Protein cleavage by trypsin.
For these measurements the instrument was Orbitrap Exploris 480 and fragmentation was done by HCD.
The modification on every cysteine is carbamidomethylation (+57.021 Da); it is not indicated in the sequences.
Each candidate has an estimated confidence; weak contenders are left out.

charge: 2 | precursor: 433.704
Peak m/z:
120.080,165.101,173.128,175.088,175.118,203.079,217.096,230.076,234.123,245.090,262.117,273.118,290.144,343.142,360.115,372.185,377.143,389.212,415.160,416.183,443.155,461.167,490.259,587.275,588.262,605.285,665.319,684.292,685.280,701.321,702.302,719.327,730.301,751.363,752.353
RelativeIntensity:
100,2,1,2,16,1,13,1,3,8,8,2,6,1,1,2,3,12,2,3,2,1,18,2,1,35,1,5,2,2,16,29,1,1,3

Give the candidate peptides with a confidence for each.
FNDTVDR (prob. 99%)

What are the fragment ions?
| m/z | ion |
|---|---|
| 120.080 | imm F |
| 605.285 | y5 |
| 719.327 | y6 |
| 490.259 | y4 |
| 702.302 | y6-NH3 |
| 175.118 | y1 |
| 389.212 | y3 |
| 262.117 | b2 |
| 245.090 | b2-NH3 |
| 290.144 | y2 |
| 377.143 | b3 |
| 234.123 | a2 |
| 587.275 | y5-H2O |
| 273.118 | y2-NH3 |
| 701.321 | y6-H2O |
| 372.185 | y3-NH3 |
| 360.115 | b3-NH3 |
| 588.262 | y5-NH3 |
| 230.076 | int. ND |
| 461.167 | b4-NH3 |